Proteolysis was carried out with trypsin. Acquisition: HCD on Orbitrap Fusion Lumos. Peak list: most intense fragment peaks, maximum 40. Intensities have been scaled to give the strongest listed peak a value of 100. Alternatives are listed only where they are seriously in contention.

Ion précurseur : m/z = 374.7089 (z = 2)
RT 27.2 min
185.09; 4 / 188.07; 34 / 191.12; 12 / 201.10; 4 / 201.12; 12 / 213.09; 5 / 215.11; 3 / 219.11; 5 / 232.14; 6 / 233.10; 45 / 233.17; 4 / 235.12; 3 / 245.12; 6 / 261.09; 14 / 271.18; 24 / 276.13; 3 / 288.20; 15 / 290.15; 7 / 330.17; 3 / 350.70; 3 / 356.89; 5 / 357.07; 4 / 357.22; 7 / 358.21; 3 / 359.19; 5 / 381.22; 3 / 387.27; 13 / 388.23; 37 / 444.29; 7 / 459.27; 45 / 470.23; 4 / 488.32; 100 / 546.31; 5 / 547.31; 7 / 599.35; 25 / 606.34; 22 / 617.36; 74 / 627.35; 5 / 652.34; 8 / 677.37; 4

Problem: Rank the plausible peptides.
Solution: AAFAGVGR, probability 0.98

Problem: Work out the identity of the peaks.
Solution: 215.11 (y2-NH3); 232.14 (y2); 276.13 (internal FAG); 290.15 (b3); 388.23 (y4); 459.27 (y5); 606.34 (y6); 677.37 (y7)